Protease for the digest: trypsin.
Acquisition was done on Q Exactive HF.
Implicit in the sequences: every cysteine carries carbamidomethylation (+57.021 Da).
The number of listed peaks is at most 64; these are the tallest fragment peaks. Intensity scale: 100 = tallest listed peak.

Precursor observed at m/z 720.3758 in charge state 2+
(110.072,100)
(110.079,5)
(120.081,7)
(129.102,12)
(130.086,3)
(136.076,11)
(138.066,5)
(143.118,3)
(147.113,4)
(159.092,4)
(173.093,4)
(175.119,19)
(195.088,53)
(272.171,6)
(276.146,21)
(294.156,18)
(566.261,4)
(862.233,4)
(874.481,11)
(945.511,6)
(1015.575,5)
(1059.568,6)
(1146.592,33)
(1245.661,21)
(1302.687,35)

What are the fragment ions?
175.119  y1 +R
874.481  y6
945.511  y7 +A
1059.568  y8 +N
1146.592  y9 +S
1245.661  y10 +V
1302.687  y11 +G
195.088  b2 +HG
294.156  b3 +V
566.261  b6 +SNA
276.146  b3-H2O
110.072  immonium H
120.081  immonium F
136.076  immonium Y

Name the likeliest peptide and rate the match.
HGVSNAFYLYLR
P(correct): 99%